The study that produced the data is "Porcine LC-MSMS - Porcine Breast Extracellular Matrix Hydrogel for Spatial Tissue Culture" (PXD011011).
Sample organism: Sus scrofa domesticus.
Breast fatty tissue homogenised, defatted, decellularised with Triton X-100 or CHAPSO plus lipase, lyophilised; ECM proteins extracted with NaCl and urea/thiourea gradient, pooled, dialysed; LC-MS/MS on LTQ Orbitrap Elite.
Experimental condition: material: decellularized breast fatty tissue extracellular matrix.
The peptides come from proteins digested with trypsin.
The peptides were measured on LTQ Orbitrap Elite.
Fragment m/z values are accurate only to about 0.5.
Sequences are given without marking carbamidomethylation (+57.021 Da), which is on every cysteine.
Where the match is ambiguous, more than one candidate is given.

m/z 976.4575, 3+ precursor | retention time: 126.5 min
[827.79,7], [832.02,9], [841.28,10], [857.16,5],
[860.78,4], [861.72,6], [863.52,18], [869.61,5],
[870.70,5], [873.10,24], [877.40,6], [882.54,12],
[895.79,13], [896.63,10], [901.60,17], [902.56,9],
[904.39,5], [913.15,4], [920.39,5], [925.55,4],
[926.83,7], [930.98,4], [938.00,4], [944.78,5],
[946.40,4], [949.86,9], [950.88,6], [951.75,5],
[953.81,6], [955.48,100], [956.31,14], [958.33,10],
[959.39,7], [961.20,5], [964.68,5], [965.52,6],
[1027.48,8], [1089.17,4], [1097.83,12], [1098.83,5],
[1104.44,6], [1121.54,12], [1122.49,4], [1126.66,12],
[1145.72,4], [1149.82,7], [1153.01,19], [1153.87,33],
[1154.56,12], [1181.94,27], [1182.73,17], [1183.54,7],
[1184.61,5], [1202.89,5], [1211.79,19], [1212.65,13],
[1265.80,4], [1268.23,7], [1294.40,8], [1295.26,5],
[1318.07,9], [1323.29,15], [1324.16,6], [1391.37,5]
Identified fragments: 873.10 = y15^2+, 901.60 = y16^2+ +G, 1153.01 = y21^2+, 1181.94 = y22^2+ +G, 1294.40 = y24^2+ +PQ, 1027.48 = b11, 1126.66 = b12 +V, 832.02 = b18^2+, 1097.83 = b22^2+, 1153.87 = b23^2+ +L, 1211.79 = b24^2+ +D, 1318.07 = b26^2+ +IV
Sequence: GPEGPQGPP[Oxidation]GHVGPP[Oxidation]GPDECEILDIVM[Oxidation]K
Match probability: 0.60
Measured neutral mass: 2926.351 Da